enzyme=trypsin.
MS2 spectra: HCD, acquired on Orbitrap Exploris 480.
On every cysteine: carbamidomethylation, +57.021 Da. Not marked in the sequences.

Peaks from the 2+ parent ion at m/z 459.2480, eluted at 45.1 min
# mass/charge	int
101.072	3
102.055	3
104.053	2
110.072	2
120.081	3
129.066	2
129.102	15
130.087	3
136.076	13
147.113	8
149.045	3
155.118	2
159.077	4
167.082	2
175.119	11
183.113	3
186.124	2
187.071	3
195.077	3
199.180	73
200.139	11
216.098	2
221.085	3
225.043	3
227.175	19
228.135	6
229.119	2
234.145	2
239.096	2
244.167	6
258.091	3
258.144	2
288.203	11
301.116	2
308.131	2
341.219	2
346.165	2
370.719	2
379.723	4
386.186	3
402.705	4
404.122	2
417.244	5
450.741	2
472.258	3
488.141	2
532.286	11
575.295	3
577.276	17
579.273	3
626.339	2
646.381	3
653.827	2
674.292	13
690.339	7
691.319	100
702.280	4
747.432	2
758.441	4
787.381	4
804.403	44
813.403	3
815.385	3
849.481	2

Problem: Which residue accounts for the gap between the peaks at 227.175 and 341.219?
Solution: Observed 114.044, residue mass 114.043, matched to asparagine (N).

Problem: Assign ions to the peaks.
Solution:
m/z 102.055: imm. E
m/z 175.119: y1
m/z 199.180: a2
m/z 200.139: internal-LN-CO
m/z 227.175: b2
m/z 228.135: internal-LN
m/z 288.203: y2
m/z 341.219: b3
m/z 346.165: y5 2+
m/z 402.705: y6 2+
m/z 404.122: internal-NCE
m/z 417.244: y3
m/z 577.276: y4
m/z 674.292: y5-NH3
m/z 691.319: y5
m/z 787.381: y6-NH3
m/z 804.403: y6

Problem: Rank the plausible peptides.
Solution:
1. ILNCEIR, probability 99%

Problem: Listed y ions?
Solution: y1, y2, y3, y4, y5 and y6.

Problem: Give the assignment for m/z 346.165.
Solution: It is y5 2+ at m/z 346.165: the last 5 residues (NCEIR), charge 2+.

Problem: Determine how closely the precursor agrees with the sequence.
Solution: Using the theoretical m/z of 459.2473, one obtains an error of +1.5 ppm.

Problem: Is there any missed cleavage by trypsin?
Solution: No missed cleavages.